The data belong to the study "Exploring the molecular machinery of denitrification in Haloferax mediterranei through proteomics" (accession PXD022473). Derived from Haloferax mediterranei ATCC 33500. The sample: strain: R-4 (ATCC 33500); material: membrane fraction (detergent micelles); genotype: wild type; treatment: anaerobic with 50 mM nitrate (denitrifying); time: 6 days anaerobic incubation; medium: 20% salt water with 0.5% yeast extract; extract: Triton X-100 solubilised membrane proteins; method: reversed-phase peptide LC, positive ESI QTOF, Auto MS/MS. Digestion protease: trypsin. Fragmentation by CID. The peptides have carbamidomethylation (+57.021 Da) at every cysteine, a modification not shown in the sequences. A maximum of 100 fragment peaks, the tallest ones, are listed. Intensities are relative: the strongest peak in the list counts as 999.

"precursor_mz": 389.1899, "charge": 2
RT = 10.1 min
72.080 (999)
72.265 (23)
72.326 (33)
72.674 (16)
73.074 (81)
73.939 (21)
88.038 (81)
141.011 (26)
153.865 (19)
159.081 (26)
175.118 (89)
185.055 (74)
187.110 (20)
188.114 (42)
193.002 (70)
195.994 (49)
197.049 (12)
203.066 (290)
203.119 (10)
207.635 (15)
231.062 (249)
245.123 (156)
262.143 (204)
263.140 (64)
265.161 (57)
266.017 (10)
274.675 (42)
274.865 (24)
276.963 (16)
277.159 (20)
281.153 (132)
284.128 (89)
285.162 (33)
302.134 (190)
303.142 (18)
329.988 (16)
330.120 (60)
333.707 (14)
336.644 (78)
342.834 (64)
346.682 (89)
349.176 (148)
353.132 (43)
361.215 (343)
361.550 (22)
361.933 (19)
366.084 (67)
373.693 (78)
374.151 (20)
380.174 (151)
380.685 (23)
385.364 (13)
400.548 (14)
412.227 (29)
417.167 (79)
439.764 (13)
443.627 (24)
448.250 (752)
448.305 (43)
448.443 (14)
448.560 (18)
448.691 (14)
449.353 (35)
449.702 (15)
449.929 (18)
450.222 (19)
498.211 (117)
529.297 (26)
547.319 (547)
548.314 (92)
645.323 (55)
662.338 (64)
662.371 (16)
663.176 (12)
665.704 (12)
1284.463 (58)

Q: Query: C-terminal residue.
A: The residue is arginine (R).

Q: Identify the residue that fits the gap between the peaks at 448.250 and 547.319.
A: Subtraction gives 99.069, which matches the residue mass of valine (V) (99.068).

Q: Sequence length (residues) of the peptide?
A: 7 residues.

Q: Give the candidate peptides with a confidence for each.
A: DDVSVSR
Estimated probability: 0.98

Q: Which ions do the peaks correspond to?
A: imm. V = 72.080, a1 = 88.038, y1 = 175.118, a2 = 203.066, b2 = 231.062, y2-NH3 = 245.123, y5-H2O(2+) = 265.161, a3 = 302.134, y3 = 361.215, prec-NH3(2+) = 380.685, b4 = 417.167, y4 = 448.250, b5-H2O = 498.211, y5 = 547.319, y6-NH3 = 645.323, y6 = 662.338

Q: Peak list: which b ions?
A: b2 and b4.

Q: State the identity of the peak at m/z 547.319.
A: Assignment for m/z 547.319: y5, i.e. the last 5 residues (VSVSR), charge 1+.

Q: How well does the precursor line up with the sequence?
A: The theoretical m/z is 389.1905, which gives an error of -1.5 ppm.

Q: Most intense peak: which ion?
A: The peak at m/z 72.080 comes from imm. V, that is, the immonium ion of valine.